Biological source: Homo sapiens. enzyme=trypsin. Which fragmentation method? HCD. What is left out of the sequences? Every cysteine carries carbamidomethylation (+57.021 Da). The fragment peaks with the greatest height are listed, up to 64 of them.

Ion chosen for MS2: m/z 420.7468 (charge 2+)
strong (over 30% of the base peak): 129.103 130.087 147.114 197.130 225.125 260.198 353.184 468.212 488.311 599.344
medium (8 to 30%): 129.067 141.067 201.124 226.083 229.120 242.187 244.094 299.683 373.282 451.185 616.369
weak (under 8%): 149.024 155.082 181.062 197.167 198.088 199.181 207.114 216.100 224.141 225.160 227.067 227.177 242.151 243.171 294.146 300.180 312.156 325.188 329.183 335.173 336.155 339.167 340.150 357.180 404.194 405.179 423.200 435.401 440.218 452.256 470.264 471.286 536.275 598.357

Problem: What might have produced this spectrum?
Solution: (pyro)-QLQDILK, almost certain, 99%

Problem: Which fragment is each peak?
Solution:
147.114  y1 +K
260.198  y2 +L
373.282  y3 +I
488.311  y4 +D
616.369  y5 +Q
225.125  b2 +(pyro)-QL
353.184  b3 +Q
468.212  b4 +D
129.103  y1-H2O
130.087  y1-NH3
242.187  y2-H2O
243.171  y2-NH3
471.286  y4-NH3
598.357  y5-H2O
599.344  y5-NH3
299.683  y5-H2O++
207.114  b2-H2O
335.173  b3-H2O
336.155  b3-NH3
451.185  b4-NH3
197.130  a2
325.188  a3
440.218  a4
199.181  IL-CO internal
201.124  DI-CO internal
216.100  QD-CO internal
227.177  IL internal
229.120  DI internal
242.151  LQ internal
244.094  QD internal
357.180  LQD internal
470.264  LQDI internal

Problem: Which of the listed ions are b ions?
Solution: b2, b3 and b4.

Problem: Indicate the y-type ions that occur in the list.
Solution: y1, y2, y3, y4 and y5.

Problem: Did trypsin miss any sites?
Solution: No, none.

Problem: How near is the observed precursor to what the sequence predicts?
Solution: Calculated m/z: 420.7449; error: +4.5 ppm.